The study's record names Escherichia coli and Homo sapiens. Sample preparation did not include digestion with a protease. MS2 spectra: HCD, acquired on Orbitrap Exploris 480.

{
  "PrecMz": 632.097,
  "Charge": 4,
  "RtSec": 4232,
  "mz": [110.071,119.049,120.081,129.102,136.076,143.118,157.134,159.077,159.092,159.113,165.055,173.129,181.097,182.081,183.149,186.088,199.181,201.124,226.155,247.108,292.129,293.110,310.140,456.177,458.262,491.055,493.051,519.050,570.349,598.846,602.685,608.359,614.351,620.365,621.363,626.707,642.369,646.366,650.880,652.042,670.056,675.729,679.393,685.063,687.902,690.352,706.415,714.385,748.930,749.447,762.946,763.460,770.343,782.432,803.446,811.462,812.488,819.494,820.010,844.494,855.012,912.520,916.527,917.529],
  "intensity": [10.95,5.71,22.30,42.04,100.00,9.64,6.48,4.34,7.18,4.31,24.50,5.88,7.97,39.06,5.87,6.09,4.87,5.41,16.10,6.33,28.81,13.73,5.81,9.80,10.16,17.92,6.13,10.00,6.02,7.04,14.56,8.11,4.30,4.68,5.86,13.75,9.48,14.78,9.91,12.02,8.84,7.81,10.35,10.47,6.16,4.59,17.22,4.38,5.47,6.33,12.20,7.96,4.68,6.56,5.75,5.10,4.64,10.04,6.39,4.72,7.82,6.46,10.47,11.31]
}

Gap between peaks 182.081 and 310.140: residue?
The gap amounts to 128.059; the matching residue is glutamine (Q) at residue mass 128.059.

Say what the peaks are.
136.076	immonium Y
182.081	y1+
292.129	y2-H2O+
706.415	b13++
293.110	y2-NH3+
762.946	b14++
652.042	b18+++
685.063	b19+++
819.494	b15++
456.177	y3-NH3+
642.369	b12++
608.359	b17+++
855.012	b16++
598.846	b11++
570.349	b16+++
310.140	y2+

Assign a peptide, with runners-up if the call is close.
RNKERISVAAASKLLANMVYQY (prob. 99%)